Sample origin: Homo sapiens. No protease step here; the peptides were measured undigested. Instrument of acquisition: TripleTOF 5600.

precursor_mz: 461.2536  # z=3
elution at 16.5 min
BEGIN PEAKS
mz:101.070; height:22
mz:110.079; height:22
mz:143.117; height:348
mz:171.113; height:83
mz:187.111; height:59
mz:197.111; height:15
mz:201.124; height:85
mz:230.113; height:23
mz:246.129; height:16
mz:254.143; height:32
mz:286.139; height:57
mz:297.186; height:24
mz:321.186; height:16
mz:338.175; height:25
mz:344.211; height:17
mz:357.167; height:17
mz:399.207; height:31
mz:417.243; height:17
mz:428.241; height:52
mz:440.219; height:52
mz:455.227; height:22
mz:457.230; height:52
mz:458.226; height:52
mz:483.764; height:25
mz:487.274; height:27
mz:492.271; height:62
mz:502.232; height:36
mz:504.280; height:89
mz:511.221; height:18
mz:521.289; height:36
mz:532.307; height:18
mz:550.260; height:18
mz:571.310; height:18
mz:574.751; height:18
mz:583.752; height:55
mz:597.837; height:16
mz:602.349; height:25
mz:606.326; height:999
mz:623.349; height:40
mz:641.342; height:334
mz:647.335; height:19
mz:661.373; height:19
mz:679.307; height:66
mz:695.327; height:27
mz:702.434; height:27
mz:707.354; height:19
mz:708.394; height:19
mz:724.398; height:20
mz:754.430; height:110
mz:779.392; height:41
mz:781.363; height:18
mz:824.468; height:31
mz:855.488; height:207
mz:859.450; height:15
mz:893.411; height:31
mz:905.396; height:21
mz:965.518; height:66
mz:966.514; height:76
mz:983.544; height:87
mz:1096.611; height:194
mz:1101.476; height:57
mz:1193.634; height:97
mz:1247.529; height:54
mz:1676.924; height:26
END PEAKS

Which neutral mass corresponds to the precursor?
Using (m/z − 1.00728) × 3, the mass is 1380.739 Da.

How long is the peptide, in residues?
Peptide length = 12 residues.

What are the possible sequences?
1. GIDLQTIHSREL - 0.99

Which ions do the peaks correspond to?
101.070 [imm Q]; 143.117 [a2+]; 171.113 [b2+]; 230.113 [internal-QT]; 286.139 [b3+]; 321.186 [y5++]; 417.243 [y3+]; 428.241 [y7++]; 458.226 [internal-DLQT]; 483.764 [y8-NH3++]; 492.271 [y8++]; 504.280 [y4+]; 606.326 [y10++]; 623.349 [y5-H2O+]; 641.342 [y5+]; 724.398 [b7-NH3+]; 754.430 [y6+]; 855.488 [y7+]; 965.518 [b9+]; 966.514 [y8-NH3+]; 983.544 [y8+]; 1096.611 [y9+]; 1193.634 [y10-H2O+]

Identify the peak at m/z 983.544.
The peak at m/z 983.544 is the ion y8+, which here means the last 8 residues (QTIHSREL), charge 1+.

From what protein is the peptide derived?
Mucolipin-2 (MCOLN2, Q8IZK6), residues 229 to 240.

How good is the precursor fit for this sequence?
Calculated m/z: 461.2527; error: +2.1 ppm.

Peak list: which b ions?
b2, b3 and b9.